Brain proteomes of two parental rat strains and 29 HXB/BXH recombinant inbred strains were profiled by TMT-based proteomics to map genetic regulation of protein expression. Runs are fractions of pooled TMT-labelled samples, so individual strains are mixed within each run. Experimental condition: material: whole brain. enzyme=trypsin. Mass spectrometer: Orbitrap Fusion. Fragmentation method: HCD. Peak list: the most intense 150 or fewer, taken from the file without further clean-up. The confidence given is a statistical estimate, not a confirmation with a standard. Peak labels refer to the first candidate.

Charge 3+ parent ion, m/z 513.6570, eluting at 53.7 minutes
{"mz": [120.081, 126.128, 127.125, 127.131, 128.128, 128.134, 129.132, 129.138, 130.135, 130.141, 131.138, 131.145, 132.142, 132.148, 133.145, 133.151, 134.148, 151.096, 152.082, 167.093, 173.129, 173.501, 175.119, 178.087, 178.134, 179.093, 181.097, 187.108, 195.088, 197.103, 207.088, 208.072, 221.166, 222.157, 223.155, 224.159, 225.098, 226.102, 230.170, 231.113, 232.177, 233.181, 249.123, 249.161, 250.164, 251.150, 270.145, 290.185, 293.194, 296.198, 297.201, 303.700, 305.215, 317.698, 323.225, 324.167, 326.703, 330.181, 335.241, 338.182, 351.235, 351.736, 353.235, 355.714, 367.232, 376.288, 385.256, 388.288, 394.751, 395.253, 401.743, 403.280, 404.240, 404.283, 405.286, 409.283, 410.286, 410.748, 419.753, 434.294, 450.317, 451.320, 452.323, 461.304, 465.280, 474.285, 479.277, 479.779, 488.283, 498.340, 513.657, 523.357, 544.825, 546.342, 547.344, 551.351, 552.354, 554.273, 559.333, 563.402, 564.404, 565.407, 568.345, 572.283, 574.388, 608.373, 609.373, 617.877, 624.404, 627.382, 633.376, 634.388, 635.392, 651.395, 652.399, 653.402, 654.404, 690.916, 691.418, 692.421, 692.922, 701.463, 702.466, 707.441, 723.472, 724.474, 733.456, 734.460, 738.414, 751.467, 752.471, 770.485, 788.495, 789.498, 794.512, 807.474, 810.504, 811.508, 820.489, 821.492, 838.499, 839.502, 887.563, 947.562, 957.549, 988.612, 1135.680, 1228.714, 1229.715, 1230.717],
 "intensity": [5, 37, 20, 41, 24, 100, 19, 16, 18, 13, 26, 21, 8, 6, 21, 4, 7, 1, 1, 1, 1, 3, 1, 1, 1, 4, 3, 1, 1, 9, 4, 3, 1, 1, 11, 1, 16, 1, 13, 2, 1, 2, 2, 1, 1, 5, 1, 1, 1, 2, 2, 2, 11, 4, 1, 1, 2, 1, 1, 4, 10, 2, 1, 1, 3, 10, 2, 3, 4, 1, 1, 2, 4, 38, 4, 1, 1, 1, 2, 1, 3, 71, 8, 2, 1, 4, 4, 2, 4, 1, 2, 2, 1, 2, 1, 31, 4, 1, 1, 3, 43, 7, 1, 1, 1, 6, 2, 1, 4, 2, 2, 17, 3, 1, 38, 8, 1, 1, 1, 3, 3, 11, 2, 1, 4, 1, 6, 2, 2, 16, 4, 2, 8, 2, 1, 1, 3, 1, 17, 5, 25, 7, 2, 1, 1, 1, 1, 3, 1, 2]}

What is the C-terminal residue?
That is lysine (K).

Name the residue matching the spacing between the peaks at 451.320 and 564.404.
The residue mass of leucine or isoleucine (L/I) is 113.084, which matches the gap of 113.084.

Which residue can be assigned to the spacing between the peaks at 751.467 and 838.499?
The spacing of 87.032 matches serine (S), whose residue mass is 87.032.

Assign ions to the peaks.
451.320: y1 +K[+304.2071]
564.404: y2 +I
701.463: y3 +H
351.235: y3(2+)
788.495: y4 +S
394.751: y4(2+)
887.563: y5 +V
988.612: y6 +T
1135.680: y7 +F
568.345: y7(2+)
404.283: b1 +[+304.2071]-V
551.351: b2 +F
652.399: b3 +T
751.467: b4 +V
838.499: b5 +S
488.283: b6(2+) +H
544.825: b7(2+) +I
434.294: y1-NH3
770.485: y4-H2O
559.333: y7-H2O(2+)
634.388: b3-H2O
733.456: b4-H2O
820.489: b5-H2O
957.549: b6-H2O
479.277: b6-H2O(2+)
376.288: a1
523.357: a2
624.404: a3
723.472: a4
810.504: a5
513.657: parent(3+)
187.108: int. VS
197.103: int. SH-CO
207.088: int. SH-H2O
223.155: int. HI-CO
225.098: int. SH
231.113: int. FT-H2O
249.123: int. FT
251.150: int. HI
324.167: int. VSH
338.182: int. SHI
120.081: Imm-F
305.215: intact tag
126.128: reporter
127.125: reporter
127.131: reporter
128.128: reporter
128.134: reporter
129.132: reporter
129.138: reporter
130.135: reporter
130.141: reporter
131.138: reporter
131.145: reporter
132.142: reporter
132.148: reporter
133.145: reporter
133.151: reporter
134.148: reporter
224.159: int. HI-CO isotope
226.102: int. SH isotope
351.736: y3(2+) isotope
395.253: y4(2+) isotope
405.286: b1 isotope
452.323: y1 isotope
479.779: b6-H2O(2+) isotope
552.354: b2 isotope
565.407: y2 isotope
635.392: b3-H2O isotope
653.402: b3 isotope
654.404: b3 2nd isotope
702.466: y3 isotope
724.474: a4 isotope
734.460: b4-H2O isotope
752.471: b4 isotope
789.498: y4 isotope
811.508: a5 isotope
821.492: b5-H2O isotope
839.502: b5 isotope

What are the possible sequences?
[+304.2071]-VFTVSHIK[+304.2071], 99%

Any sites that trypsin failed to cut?
Count: 0.

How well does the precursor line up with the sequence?
With a calculated m/z of 513.6565, the error comes to +0.9 ppm.

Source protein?
Synaptic vesicle glycoprotein 2B (Sv2b, Q63564), residues 334 to 341.